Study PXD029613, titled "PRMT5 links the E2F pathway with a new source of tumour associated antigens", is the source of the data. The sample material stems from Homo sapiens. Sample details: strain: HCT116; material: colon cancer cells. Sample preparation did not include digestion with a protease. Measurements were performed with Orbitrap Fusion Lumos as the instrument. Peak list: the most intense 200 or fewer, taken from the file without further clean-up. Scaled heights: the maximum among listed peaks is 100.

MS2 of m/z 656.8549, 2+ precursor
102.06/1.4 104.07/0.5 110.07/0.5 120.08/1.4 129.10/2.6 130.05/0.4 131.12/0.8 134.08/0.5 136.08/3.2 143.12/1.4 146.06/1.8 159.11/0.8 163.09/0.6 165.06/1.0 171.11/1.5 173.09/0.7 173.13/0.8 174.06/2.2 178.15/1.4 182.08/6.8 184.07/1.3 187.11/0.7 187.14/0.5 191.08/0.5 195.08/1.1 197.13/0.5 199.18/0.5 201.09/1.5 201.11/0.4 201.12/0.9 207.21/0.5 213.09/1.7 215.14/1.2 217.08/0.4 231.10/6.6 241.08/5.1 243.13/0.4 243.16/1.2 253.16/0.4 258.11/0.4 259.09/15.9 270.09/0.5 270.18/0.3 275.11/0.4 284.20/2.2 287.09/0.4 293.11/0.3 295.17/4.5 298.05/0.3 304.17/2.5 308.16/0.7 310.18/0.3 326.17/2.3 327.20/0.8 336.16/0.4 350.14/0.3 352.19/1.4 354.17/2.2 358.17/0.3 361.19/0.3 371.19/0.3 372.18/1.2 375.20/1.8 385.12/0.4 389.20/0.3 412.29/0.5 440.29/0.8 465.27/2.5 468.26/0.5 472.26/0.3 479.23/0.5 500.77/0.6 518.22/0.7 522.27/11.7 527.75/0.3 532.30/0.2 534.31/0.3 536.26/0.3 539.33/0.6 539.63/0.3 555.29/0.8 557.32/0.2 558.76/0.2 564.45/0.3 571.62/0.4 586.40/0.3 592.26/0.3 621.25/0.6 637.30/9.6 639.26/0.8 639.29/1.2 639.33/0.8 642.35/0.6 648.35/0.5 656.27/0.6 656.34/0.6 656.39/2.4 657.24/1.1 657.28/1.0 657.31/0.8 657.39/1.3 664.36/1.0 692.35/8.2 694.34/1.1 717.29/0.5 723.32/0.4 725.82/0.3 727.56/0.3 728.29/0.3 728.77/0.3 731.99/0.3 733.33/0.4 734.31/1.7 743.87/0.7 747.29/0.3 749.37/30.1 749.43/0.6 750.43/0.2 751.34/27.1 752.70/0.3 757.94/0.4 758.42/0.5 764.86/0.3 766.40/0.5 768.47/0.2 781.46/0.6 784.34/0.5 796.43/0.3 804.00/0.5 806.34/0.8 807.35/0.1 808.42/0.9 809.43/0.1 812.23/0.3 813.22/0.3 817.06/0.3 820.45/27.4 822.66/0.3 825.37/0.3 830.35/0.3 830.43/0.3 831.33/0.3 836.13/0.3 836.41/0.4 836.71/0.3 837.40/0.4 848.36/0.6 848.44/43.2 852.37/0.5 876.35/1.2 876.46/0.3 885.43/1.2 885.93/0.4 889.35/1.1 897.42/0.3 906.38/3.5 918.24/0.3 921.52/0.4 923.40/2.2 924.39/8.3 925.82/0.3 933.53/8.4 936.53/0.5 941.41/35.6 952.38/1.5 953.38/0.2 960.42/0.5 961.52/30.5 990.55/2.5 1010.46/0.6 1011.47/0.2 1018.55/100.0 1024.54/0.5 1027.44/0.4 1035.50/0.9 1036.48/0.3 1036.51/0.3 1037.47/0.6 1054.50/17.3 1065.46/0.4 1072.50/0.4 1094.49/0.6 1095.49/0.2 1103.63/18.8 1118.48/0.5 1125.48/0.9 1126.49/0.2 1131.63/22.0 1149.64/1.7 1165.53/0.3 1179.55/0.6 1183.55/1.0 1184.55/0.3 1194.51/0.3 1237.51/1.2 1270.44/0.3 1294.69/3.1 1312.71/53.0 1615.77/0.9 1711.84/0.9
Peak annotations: y1 (182.08), y2 (295.17), y3 (352.19), y4 (465.27), y7 (758.42), b2 (213.09), b4 (468.26), b5 (555.29), b6 (692.35), b7 (749.37), b8 (848.44), b9 (961.52), b10 (1018.55), b11 (1131.63), b2-H2O (195.08), b8-H2O (830.43), b9-H2O++ (472.26), b10-H2O++ (500.77), b11-H2O++ (557.32), a6 (664.36), a8 (820.45), a9 (933.53), a10 (990.55), a11 (1103.63), precursor (1312.71), internal LG-CO (143.12), internal LG (171.11), internal TV-CO (173.13), internal TV (201.12), internal GVL (270.18), internal LGL (284.20), internal GVLG (327.20), H immonium (110.07), Y immonium (136.08)
First choice: [Gln->pyro-Glu]-QTVRSHGVLGLY
Confidence: confident
Modified residues: cyclisation to pyroglutamate on the N-terminus; Formula: C59H93N17O17; Theoretical neutral mass: 1311.6935 Da; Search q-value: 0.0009; Order taken from the database: Q1-T2, V3-R4